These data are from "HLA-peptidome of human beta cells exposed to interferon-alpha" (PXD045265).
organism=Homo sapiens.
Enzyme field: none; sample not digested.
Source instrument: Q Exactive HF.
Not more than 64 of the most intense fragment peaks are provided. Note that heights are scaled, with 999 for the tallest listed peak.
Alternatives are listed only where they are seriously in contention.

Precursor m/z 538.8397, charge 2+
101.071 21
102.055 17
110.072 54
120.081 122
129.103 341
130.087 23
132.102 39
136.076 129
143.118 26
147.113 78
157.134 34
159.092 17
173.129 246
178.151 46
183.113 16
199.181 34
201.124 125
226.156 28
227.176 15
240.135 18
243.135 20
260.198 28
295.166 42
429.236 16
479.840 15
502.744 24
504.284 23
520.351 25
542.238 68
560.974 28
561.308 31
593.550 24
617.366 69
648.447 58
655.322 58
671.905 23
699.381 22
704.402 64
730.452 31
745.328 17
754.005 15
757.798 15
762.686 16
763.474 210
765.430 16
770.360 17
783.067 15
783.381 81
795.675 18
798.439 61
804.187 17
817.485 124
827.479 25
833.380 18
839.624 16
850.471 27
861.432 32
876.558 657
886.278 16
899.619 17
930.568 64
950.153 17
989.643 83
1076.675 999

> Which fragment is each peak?
- imm. F, 120.081
- y1-H2O, 129.103
- y1-NH3, 130.087
- y1, 147.113
- a2, 173.129
- b2-H2O, 183.113
- internal LL-CO, 199.181
- b2, 201.124
- internal LL, 227.176
- y2, 260.198
- b4, 429.236
- internal LDKF, 504.284
- y4, 520.351
- y5, 648.447
- b6, 704.402
- y6, 763.474
- b7, 817.485
- y7, 876.558
- b8, 930.568
- y8, 989.643
- precursor, 1076.675

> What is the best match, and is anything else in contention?
SLLDKFLIK [very strong]

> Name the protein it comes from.
14-3-3 protein eta (YWHAH, Q04917), residues 102 to 110.

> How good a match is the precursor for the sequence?
The error is +0.7 ppm relative to the theoretical m/z of 538.8393.